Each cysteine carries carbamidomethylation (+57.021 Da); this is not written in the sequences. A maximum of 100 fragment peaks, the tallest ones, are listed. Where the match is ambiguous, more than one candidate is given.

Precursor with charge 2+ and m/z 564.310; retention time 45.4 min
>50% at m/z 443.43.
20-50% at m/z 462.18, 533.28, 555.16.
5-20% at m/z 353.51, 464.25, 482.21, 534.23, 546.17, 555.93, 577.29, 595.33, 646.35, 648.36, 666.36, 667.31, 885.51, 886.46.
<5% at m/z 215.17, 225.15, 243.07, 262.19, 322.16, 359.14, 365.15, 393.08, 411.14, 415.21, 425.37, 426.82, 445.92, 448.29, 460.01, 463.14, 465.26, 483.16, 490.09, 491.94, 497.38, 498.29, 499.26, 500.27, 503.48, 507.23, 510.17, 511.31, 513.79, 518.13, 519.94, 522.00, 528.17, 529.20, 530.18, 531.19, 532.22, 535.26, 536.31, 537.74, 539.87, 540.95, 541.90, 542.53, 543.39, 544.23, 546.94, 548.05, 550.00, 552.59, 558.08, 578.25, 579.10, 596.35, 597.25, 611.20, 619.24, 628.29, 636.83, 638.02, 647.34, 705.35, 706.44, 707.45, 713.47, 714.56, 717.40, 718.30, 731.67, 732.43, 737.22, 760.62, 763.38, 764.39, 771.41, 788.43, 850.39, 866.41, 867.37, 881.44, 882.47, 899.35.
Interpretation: ELPAALAPM(ox)AK, probability 0.99
Modifications: oxidation on M9
Explained intensity: 69%
Bond coverage: 6 of 10
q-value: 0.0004
From protein: L-lactate dehydrogenase (lldD, P33232)
Location: 382-392
Order not shown by the fragments: E1-L2, P3-A4, M9-K11
Interpreted peaks: 215.17 a2; 243.07 b2; 443.43 y9 2+; 462.18 y4; 463.14 y4 isotope; 464.25 b5-H2O; 465.26 b5-H2O isotope; 482.21 b5; 483.16 b5 isotope; 533.28 y5; 534.23 y5 isotope; 555.16 precursor-H2O 2+; 577.29 b6-H2O; 578.25 b6-H2O isotope; 595.33 b6; 596.35 b6 isotope; 646.35 y6; 647.34 y6 isotope; 648.36 b7-H2O; 666.36 b7; 667.31 b7 isotope; 717.40 y7; 718.30 y7 isotope; 763.38 b8; 764.39 b8 isotope; 885.51 y9; 886.46 y9 isotope

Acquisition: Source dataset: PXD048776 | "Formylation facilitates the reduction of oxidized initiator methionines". In terms of species, the sample is from Escherichia coli. The study asks how formylation or acetylation of initiator methionines affects their oxidation and their enzymatic reduction by methionine sulfoxide reductases. These two runs appear to be in vitro assays of a formylated MobB N-terminal substrate reduced by MsrA or by MsrB. Proteolysis: trypsin. Dissociation method: CID. MS2 resolution: low (0.5 m/z tolerance).